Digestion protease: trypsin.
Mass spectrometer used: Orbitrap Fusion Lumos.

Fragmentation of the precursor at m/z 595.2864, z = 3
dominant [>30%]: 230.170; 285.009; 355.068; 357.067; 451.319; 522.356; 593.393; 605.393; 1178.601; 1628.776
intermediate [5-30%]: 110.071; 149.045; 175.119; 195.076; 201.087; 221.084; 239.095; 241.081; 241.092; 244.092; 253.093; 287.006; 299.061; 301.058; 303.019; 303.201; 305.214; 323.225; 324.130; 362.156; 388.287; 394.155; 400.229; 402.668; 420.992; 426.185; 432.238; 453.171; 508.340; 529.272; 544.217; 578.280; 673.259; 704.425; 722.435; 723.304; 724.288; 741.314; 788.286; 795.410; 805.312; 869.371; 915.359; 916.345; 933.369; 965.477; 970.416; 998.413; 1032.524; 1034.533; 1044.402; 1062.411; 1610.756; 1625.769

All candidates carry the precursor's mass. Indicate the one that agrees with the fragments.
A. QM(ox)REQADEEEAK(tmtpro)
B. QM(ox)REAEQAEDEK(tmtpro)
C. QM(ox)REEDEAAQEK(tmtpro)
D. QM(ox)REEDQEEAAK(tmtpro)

Candidate D. In terms of matched b and y ions, the counts are 2 for A, 1 for B, 2 for C and 7 for D.

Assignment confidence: 0.99
Labelled peaks:
305.214  cleaved tag
394.155  b6-H2O++
451.319  y1
522.356  y2
544.217  b4-NH3
593.393  y3
673.259  b5-NH3
704.425  y4-H2O
722.435  y4
741.314  b6-CH4SO
788.286  b6-NH3
805.312  b6
869.371  b7-CH4SO
915.359  b7-H2O
916.345  b7-NH3
933.369  b7
998.413  b8-CH4SO
1044.402  b8-H2O
1062.411  b8